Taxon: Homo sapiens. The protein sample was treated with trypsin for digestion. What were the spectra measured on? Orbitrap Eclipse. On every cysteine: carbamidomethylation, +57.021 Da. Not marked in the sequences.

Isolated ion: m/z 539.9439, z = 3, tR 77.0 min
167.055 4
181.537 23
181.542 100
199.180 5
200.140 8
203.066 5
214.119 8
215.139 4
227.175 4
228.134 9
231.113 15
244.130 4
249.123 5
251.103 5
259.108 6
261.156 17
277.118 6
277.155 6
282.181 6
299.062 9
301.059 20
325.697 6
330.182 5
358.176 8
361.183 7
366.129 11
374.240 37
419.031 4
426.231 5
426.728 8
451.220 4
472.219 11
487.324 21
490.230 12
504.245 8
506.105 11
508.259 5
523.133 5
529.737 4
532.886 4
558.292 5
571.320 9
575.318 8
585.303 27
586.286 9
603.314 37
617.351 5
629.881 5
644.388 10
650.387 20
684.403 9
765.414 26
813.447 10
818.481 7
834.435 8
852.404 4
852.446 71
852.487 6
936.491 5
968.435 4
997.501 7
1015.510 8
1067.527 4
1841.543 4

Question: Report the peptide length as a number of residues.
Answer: Residues: 13.

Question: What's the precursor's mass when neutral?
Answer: 1616.810 Da, the result of (m/z minus 1.00728) times 3.

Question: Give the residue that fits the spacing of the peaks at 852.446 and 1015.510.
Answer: The step is 163.064; tyrosine (Y) has residue mass 163.063 and matches it.

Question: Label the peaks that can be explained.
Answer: y7 = 852.446, y3 = 374.240, b5 = 603.314, b5-H2O = 585.303, y6 = 765.414, y4 = 487.324, y5 = 650.387, y2 = 261.156, b4 = 490.230, internal YSD = 366.129, b4-H2O = 472.219, internal NL = 228.134, b5-NH3 = 586.286, y7-H2O = 834.435, b3-H2O = 358.176, y8 = 1015.510, y7 2+ = 426.728, internal NL-CO = 200.140, a5 = 575.318, internal VN = 214.119, y8-H2O = 997.501, b2-H2O = 259.108, internal LY = 277.155, b2 = 277.118, y5 2+ = 325.697, y8 2+ = 508.259, a2 = 249.123, internal YS = 251.103, internal SD = 203.066, internal IL-CO = 199.180, y2-NH3 = 244.130, b8 = 968.435, internal IL = 227.175

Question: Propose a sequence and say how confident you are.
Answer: EFVNLYSDYILNK
Estimated confidence: 99%

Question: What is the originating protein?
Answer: Ubiquitin-protein ligase E3A (UBE3A, Q05086), residues 712 to 724.

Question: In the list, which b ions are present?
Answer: b2, b4, b5 and b8.

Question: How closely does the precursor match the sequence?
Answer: The theoretical m/z is 539.9435, which gives an error of +0.8 ppm.